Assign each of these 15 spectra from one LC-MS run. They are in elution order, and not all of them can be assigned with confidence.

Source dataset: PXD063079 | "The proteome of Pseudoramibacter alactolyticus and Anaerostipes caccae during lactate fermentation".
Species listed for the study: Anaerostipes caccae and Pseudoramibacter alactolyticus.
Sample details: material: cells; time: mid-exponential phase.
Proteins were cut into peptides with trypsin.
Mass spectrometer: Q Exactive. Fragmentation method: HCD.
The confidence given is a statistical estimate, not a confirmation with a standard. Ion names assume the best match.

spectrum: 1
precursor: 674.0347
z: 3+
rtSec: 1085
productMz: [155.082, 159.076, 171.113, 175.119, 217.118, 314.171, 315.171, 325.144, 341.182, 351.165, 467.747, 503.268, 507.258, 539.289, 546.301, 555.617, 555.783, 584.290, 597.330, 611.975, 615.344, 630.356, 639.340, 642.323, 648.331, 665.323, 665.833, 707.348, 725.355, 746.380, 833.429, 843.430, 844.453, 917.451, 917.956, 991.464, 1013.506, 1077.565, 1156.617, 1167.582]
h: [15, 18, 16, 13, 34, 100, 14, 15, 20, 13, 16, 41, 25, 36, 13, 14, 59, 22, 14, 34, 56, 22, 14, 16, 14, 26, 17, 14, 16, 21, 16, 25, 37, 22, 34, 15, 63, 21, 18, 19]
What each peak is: 615.344 is y5; 844.453 is y7 +TQ; 1156.617 is y11; 467.747 is b8^2; 503.268 is b9^2 +A; 597.330 is y5-H2O; 746.380 is b6-H2O; 917.451 is b8-NH3; 341.182 is internal PDK
Plausible peptides:
1) LTQFHHVAAAVTQPDKQK at M+1 | 85%
2) anything else | 15%
Bonds covered: 5 of 17

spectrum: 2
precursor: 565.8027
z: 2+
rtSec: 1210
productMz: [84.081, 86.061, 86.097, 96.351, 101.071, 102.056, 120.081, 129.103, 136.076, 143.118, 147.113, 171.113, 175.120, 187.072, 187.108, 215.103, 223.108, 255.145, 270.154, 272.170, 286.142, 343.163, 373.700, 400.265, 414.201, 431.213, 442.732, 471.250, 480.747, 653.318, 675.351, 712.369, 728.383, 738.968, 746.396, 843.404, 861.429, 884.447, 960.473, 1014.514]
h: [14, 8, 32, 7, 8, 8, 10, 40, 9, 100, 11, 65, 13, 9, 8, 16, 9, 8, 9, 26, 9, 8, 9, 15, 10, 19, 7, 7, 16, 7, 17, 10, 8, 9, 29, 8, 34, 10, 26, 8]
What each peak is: 175.120 is y1 +R; 272.170 is y2 +P; 400.265 is y3 +K; 675.351 is y5 +GW(+31.99); 746.396 is y6 +A; 373.700 is y6^2; 861.429 is y7 +D; 431.213 is y7^2; 960.473 is y8 +V; 480.747 is y8^2; 171.113 is b2 +AV; 255.145 is y2-NH3; 843.404 is y7-H2O; 143.118 is a2; 187.072 is internal DA; 187.108 is internal VD-CO; 215.103 is internal VD; 343.163 is internal VDAG; 84.081 is immonium K-NH3
Plausible peptides:
1) AVVDAGW(+31.99)KPR | 90%
Bonds covered: 7 of 9

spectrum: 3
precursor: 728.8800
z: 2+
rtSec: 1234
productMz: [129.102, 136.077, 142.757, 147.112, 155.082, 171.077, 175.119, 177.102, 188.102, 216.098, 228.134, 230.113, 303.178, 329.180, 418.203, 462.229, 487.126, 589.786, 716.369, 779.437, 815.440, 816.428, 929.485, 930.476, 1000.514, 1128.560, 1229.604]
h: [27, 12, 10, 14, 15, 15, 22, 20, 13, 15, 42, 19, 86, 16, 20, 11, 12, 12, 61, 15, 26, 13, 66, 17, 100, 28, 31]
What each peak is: 175.119 is y1 +R; 303.178 is y2 +Q; 418.203 is y3 +N(+0.98); 716.369 is y6 +NAI; 815.440 is y7 +V; 929.485 is y8 +N; 1000.514 is y9 +A; 1128.560 is y10 +Q; 1229.604 is y11 +T; 228.134 is b2 +IN; 329.180 is b3 +T; 188.102 is internal NT-CO; 216.098 is internal NT; 230.113 is internal TQ
Plausible peptides:
1) INTQANVNAIN(+0.98)QR | 98%
Bonds covered: 9 of 12

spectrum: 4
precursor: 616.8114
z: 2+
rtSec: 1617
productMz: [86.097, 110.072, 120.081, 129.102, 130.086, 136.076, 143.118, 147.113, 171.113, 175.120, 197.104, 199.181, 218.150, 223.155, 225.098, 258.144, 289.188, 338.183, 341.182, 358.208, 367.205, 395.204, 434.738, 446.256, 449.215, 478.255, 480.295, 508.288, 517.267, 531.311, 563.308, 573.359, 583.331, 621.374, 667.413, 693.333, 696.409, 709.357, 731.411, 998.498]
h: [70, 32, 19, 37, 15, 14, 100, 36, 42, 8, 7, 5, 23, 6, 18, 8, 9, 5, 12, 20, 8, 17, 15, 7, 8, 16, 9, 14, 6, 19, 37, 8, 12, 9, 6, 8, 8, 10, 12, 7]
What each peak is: nothing assigned
Plausible peptides: no reliable match

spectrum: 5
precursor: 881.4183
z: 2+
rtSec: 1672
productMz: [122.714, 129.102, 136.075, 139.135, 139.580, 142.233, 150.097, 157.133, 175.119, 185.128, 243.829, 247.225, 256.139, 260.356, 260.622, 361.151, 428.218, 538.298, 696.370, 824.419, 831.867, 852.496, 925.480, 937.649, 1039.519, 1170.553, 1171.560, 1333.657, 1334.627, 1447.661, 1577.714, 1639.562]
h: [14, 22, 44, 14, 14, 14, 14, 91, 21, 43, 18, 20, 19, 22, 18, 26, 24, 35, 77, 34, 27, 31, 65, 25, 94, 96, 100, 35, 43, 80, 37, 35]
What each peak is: 175.119 is y1 +R; 538.298 is y4 +TYV; 696.370 is y6 +GT; 824.419 is y7 +Q; 925.480 is y8 +T; 1039.519 is y9 +N; 1170.553 is y10 +M; 1447.661 is y13 +GGY; 185.128 is b2 +AL; 428.218 is b5 +EGG; 157.133 is a2; 136.075 is immonium Y; 1171.560 is y10+i
Plausible peptides:
1) ALEGGYMNTQGTTYVR at M+1 | 99%
Bonds covered: 10 of 15

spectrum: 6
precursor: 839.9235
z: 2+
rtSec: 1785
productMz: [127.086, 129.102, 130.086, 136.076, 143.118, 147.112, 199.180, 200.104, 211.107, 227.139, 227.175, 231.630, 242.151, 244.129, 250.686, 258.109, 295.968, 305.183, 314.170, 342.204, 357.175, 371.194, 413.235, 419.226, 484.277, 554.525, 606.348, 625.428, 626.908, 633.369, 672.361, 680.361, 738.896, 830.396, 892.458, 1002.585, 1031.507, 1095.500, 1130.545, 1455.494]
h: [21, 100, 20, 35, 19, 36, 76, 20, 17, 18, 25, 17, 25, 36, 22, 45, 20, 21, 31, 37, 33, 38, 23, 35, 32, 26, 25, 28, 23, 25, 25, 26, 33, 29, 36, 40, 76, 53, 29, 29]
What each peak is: 147.112 is y1 +K; 419.226 is y4 +SGQ; 633.369 is y6 +TI; 1095.500 is y10; 227.175 is b2 +LL; 342.204 is b3 +D; 413.235 is b4 +A; 484.277 is b5 +A; 129.102 is y1-H2O; 130.086 is y1-NH3; 1031.507 is y10-CH4SO; 199.180 is a2; 242.151 is internal AAV; 258.109 is internal DAA; 357.175 is internal DAAV; 371.194 is internal LDAA
Plausible peptides:
1) LLDAAVADM(+15.99)ETISGQK at M+1 | 99%
Bonds covered: 8 of 15

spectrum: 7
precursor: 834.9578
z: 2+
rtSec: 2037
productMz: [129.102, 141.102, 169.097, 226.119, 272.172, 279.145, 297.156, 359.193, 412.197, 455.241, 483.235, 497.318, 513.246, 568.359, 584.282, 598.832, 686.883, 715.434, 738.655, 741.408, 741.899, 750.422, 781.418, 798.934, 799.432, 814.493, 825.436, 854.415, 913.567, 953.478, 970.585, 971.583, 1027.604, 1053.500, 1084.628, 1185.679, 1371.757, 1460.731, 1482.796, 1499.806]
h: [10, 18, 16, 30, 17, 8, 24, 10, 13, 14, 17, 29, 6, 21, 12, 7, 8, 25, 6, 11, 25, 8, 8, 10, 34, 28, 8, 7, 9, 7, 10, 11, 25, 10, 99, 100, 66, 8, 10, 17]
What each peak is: 272.172 is y2 +PR; 497.318 is y4 +PK; 568.359 is y5 +A; 715.434 is y6 +F; 814.493 is y7 +V; 913.567 is y8 +V; 970.585 is y9 +G; 1027.604 is y10 +G; 1084.628 is y11 +G; 1185.679 is y12 +T; 1371.757 is y13 +W; 1499.806 is y14 +Q; 798.934 is y15^2 +P; 169.097 is b2 +AP; 297.156 is b3 +Q; 483.235 is b4 +W; 584.282 is b5 +T; 854.415 is b9; 953.478 is b10 +V; 1482.796 is y14-NH3; 741.408 is y14-H2O^2; 741.899 is y14-NH3^2; 279.145 is b3-H2O; 141.102 is a2; 455.241 is a4; 226.119 is internal PQ; 412.197 is internal PQW; 513.246 is internal PQWT; 799.432 is y15^2+i; 971.583 is y9+i
Plausible peptides:
1) APQWTGGGVVFAPKPR at M+1 | 99%
Bonds covered: 13 of 15

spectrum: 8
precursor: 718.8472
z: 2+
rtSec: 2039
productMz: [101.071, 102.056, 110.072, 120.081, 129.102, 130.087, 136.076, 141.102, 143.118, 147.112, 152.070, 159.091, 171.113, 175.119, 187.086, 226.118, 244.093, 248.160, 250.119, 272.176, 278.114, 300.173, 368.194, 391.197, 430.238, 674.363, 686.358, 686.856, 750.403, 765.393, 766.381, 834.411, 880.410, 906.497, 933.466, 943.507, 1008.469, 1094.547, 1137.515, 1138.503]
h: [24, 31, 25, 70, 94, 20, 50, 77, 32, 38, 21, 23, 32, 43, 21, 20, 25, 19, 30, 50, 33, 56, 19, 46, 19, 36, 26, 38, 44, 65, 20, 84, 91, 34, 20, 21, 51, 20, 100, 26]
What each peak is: 175.119 is y1 +R; 765.393 is y7; 880.410 is y8 +N(+0.98); 1008.469 is y9 +Q; 1137.515 is y10 +E; 300.173 is b2 +LW; 272.176 is a2; 101.071 is immonium Q; 102.056 is immonium E; 120.081 is immonium F; 159.091 is immonium W
Plausible peptides:
1) LWEQN(+0.98)GEVFGTR | 85%
2) anything else | 15%
Bonds covered: 5 of 11

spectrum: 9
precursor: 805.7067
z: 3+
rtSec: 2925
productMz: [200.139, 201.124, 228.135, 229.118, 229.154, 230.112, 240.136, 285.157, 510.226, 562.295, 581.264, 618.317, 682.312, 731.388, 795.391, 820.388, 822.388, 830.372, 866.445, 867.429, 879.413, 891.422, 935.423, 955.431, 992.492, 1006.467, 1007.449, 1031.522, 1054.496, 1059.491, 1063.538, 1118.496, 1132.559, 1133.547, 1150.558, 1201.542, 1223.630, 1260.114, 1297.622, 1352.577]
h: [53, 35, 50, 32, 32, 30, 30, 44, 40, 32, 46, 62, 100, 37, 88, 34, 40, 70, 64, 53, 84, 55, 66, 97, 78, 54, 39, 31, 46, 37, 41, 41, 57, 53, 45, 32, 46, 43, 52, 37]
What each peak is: 510.226 is y4; 581.264 is y5 +A; 682.312 is y6 +T; 795.391 is y7 +I; 955.431 is y8 +C(+57.02); 1118.496 is y9 +Y; 1352.577 is y11 +SF; 822.388 is b7; 879.413 is b8 +G; 992.492 is b9 +I; 1063.538 is b10 +A; 1150.558 is b11 +S; 1297.622 is b12 +F; 618.317 is y6-CH4SO; 1054.496 is y9-CH4SO; 1132.559 is b11-H2O; 1133.547 is b11-NH3; 228.135 is internal GGI
Plausible peptides:
1) KC(+57.02)FITN(+0.98)GGIASFYC(+57.02)ITAM(+15.99)TDK | 90%
Bonds covered: 11 of 20

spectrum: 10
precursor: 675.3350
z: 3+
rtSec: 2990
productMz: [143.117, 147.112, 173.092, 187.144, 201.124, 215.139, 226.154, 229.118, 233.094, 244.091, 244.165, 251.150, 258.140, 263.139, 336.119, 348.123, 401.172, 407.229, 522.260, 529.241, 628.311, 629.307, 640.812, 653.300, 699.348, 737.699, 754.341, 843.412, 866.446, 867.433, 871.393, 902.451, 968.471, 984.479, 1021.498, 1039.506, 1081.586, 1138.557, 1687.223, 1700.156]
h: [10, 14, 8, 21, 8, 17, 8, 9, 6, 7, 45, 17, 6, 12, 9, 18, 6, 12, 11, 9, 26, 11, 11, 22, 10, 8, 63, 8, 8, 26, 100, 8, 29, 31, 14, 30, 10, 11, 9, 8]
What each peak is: 147.112 is y1 +K; 244.165 is y2 +P; 407.229 is y3 +Y; 522.260 is y4 +D; 653.300 is y5 +M; 754.341 is y6 +T; 867.433 is y7 +I; 968.471 is y8 +T; 1039.506 is y9 +A; 251.150 is b2 +LH; 529.241 is b4 +YD; 628.311 is b5 +V; 699.348 is b6 +A; 871.393 is b8 +DG; 984.479 is b9 +I; 226.154 is y2-H2O; 1021.498 is y9-H2O; 1138.557 is b11-H2O; 173.092 is internal AT; 187.144 is internal TI-CO; 215.139 is internal TI; 233.094 is internal TM; 244.091 is internal ADG; 348.123 is internal TMD
Plausible peptides:
1) LHYDVADGIATITMDYPK at M+1 | 99%
Bonds covered: 14 of 17

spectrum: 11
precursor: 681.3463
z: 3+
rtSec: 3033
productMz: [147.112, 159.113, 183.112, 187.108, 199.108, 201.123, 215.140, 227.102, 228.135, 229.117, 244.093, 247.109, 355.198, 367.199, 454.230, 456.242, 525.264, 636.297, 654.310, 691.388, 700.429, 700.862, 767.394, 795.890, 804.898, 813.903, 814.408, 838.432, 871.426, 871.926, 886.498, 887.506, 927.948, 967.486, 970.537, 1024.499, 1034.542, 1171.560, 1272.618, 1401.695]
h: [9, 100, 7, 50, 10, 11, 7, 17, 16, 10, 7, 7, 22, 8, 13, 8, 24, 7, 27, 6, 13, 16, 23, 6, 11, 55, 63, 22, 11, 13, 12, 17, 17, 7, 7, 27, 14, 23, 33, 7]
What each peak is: 147.112 is y1 +K; 367.199 is y3 +GY; 454.230 is y4 +S; 525.264 is y5 +A; 654.310 is y6 +E; 767.394 is y7 +L; 838.432 is y8 +A; 967.486 is y9 +E; 1024.499 is y10 +G; 1171.560 is y11 +F; 1272.618 is y12 +T; 700.862 is y13^2 +K; 813.903 is y15^2 +PE; 871.426 is y16^2 +D; 927.948 is y17^2 +L; 187.108 is b2 +SV; 636.297 is y6-H2O; 804.898 is y15-H2O^2; 159.113 is a2; 199.108 is internal PE-CO; 201.123 is internal LD-CO; 227.102 is internal PE; 229.117 is internal LD; 355.198 is internal PEK; 456.242 is internal PEKT; 814.408 is y15^2+i; 871.926 is y16^2+i
Plausible peptides:
1) SVLDPEKTFGEALEASGYK at M+1 | 99%
Bonds covered: 15 of 18

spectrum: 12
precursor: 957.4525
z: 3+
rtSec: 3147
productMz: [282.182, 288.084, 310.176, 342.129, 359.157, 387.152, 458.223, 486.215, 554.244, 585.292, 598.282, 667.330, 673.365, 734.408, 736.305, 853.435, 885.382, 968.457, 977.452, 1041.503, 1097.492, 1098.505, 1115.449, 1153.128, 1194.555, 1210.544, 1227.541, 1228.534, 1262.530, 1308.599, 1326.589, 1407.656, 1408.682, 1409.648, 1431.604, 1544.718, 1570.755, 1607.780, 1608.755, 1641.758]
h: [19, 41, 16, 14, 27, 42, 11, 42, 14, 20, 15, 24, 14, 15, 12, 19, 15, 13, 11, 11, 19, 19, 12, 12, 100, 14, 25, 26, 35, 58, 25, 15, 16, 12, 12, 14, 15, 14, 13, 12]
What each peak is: 310.176 is y2 +YK; 554.244 is y4 +ED; 667.330 is y5 +L; 853.435 is y7 +SV; 968.457 is y8 +D; 1097.492 is y9 +E; 1194.555 is y10 +P; 1308.599 is y11 +N; 1407.656 is y12 +V; 1570.755 is y13 +Y; 1641.758 is y14 +A; 288.084 is b3 +DGD; 387.152 is b4 +V; 486.215 is b5 +V; 585.292 is b6 +V; 1210.544 is b13-H2O; 359.157 is a4; 458.223 is a5; 342.129 is internal PED; 1098.505 is y9+i
Plausible peptides:
1) DGDVVVLDGATGEAYVNPEDSVLEDYK at M+1 | 99%
Bonds covered: 15 of 26

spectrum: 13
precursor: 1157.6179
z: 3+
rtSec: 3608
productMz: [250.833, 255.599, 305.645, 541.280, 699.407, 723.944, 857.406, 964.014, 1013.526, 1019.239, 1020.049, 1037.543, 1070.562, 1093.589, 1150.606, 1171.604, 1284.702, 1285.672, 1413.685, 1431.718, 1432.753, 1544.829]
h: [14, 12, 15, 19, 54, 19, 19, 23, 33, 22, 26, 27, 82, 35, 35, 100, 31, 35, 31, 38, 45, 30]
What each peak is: 699.407 is y6; 1013.526 is y10; 1070.562 is y11 +G; 1171.604 is y12 +T; 1284.702 is y13 +I; 1544.829 is y15 +LF; 1413.685 is b15; 1020.049 is b21^2; 1093.589 is b22^2 +F
Plausible peptides:
1) GSGGFGGPLTVKPEEGKDVLLFITGGGAEPDIVQK at M+1 | 60%
2) anything else | 40%

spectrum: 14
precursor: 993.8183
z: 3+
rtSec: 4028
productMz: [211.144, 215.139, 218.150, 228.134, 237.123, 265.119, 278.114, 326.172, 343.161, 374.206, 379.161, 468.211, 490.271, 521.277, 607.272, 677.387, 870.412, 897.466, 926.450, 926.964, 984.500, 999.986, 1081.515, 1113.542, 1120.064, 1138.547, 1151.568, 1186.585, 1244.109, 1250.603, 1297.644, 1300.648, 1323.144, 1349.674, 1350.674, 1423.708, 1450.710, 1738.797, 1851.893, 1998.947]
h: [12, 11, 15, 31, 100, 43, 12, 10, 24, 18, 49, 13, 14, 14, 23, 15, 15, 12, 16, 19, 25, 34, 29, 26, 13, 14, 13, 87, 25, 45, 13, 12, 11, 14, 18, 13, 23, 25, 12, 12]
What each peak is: 218.150 is y2 +AK; 677.387 is y7; 897.466 is y9 +GY; 984.500 is y10 +S; 1113.542 is y11 +E; 1250.603 is y12 +H; 1349.674 is y13 +V; 1450.710 is y14 +T; 1738.797 is y16 +C(+57.02)Q; 1851.893 is y17 +L; 926.450 is y17^2; 1998.947 is y18 +F; 999.986 is y18^2; 1081.515 is y19^2 +Y; 1186.585 is y21^2 +PL; 1300.648 is y23^2 +LD; 265.119 is b2 +TY; 379.161 is b3 +N; 607.272 is b5 +LD; 237.123 is a2; 211.144 is internal PL; 215.139 is internal TL; 228.134 is internal NL; 278.114 is internal YN; 326.172 is internal LDP; 343.161 is internal NLD; 374.206 is internal PLY; 521.277 is internal PLYF; 1350.674 is y13+i
Plausible peptides:
1) TYNLDPLYFLC(+57.02)QTVHESGYGTSTLAK at M+1 | 99%
Bonds covered: 15 of 25

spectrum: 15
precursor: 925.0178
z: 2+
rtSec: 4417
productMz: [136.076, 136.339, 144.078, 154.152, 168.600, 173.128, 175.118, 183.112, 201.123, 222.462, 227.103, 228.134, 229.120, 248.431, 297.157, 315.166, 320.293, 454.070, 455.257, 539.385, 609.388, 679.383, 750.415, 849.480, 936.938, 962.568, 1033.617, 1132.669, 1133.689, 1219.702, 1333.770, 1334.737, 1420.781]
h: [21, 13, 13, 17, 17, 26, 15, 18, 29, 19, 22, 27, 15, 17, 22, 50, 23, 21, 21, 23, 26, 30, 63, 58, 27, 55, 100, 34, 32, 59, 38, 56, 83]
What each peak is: 175.118 is y1 +R; 679.383 is y5; 750.415 is y6 +A; 849.480 is y7 +V; 962.568 is y8 +I; 1033.617 is y9 +A; 1132.669 is y10 +V; 1219.702 is y11 +S; 1333.770 is y12 +N; 1420.781 is y13 +S; 201.123 is b2 +SL; 315.166 is b3 +N; 183.112 is b2-H2O; 297.157 is b3-H2O; 173.128 is a2; 228.134 is internal LN; 229.120 is internal EV; 136.076 is immonium Y
Plausible peptides:
1) SLNLSNSVAIVAYEVLR at M+1 | 99%
Bonds covered: 12 of 16